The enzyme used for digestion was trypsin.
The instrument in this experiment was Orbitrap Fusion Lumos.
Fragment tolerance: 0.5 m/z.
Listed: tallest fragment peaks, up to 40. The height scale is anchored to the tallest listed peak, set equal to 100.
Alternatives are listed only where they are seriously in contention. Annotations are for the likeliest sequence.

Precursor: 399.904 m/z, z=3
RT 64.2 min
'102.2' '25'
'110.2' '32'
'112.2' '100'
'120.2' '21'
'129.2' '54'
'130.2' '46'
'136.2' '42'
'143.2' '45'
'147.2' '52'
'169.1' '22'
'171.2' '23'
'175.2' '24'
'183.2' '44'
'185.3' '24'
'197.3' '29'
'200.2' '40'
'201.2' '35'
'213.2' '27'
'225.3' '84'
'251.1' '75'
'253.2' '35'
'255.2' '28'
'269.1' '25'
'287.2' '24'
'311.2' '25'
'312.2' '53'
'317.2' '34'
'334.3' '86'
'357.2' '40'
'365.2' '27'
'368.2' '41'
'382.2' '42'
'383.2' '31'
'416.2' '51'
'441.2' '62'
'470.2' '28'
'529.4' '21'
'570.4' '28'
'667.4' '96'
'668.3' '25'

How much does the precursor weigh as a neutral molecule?
The neutral mass is 1196.690 Da, from (m/z − 1.00728) × 3.

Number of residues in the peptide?
10 amino acid residues.

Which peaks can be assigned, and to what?
y1 +K 147.2, y3 +PL 357.2, y5 +GR 570.4, y6 +P 667.4, y7^2 +Y 416.2, b2 +[Delta:H(2)C(2)]-IL 253.2, b3 +D 368.2, b8^2 470.2, a1 112.2, a2 225.3, y6^2 or b6-H2O^2 334.3, Y immonium 136.2, y6 isotope 668.3

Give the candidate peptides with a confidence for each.
[Delta:H(2)C(2)]-ILDYPGRPLK
Confidence in the match: fairly high, 85%
Could also be: nothing close

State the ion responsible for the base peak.
The ion observed at m/z 112.2 is a1. It represents the first residue (I), charge 1+, minus CO.

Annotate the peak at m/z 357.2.
The peak at m/z 357.2 is y3: the last 3 residues (PLK), charge 1+.